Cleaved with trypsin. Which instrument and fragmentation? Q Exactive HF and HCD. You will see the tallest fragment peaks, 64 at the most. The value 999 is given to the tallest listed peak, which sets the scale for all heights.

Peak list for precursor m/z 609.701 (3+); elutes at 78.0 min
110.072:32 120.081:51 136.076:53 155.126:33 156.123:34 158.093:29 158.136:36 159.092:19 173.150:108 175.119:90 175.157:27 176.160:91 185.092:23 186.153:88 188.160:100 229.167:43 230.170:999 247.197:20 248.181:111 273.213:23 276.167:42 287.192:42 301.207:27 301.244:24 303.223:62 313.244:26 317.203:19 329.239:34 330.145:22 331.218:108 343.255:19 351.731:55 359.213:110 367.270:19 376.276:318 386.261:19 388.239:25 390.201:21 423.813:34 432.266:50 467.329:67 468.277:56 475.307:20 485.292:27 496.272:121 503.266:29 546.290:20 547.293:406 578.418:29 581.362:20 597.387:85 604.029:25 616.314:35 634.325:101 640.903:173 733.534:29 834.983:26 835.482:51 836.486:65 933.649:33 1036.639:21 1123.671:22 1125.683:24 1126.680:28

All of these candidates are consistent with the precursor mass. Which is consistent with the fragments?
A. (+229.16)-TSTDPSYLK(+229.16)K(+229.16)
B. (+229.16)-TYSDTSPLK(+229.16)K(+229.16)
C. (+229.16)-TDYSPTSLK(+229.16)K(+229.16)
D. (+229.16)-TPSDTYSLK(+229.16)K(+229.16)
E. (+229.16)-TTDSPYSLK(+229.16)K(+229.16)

Best fit: E

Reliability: 0.99
Peak assignments: 136.076 [imm. Y], 230.170 [intact tag], 303.223 [a(1)+], 331.218 [b(1)+], 367.270 [y(2)++], 376.276 [y(1)+], 423.813 [y(3)++], 432.266 [b(2)+], 467.329 [y(4)++], 547.293 [b(3)+], 597.387 [y(6)++], 604.029 [parent-NH3+++], 616.314 [b(4)-H2O+], 634.325 [b(4)+], 640.903 [y(7)++], 733.534 [y(2)+], 933.649 [y(4)+]